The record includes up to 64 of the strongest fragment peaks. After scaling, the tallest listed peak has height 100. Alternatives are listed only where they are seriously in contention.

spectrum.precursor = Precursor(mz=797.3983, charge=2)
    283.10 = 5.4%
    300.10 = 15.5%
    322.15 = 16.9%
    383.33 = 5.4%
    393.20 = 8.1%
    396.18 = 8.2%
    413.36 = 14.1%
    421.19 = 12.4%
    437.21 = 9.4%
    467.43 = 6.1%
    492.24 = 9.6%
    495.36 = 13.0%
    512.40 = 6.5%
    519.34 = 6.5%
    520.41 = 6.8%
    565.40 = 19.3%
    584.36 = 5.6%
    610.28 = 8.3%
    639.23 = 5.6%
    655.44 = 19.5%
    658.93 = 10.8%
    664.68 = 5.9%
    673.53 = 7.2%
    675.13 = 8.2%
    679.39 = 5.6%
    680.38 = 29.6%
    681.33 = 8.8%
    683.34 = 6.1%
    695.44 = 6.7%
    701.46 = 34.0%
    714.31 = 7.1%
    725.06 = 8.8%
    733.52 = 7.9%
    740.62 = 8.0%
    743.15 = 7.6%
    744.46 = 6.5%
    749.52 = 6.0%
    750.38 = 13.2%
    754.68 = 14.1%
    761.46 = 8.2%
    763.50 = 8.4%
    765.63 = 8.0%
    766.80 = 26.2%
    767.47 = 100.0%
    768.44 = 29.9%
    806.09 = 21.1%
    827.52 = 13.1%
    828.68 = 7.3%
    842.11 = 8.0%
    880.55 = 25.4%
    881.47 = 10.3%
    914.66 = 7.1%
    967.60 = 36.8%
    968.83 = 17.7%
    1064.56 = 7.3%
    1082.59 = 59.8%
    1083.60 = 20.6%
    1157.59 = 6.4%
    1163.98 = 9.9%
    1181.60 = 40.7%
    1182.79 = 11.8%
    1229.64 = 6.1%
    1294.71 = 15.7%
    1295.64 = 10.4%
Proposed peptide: no reliable match
Neutral mass: 1592.782 Da

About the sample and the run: The study covers Triticum aestivum and [Pennisetum] glaucum subsp. monodii. Comparative physiological and proteomic study of drought stress responses in drought-tolerant and susceptible genotypes of pearl millet (843-22B, ICTP8203) and wheat (White Fife, TRI 5630). Roots, leaves and seeds were collected from well-watered control and drought-stressed plants with four biological replicates per condition to define stay-green and senescence proteome signatures. Sample conditions: extract: total protein, SDS-PAGE pre-fractionated, in-gel tryptic digest. The proteins were cleaved with trypsin. Peptides were fragmented with CID and the spectra were recorded on LTQ Orbitrap Elite. Fragment tolerance: 0.5 m/z.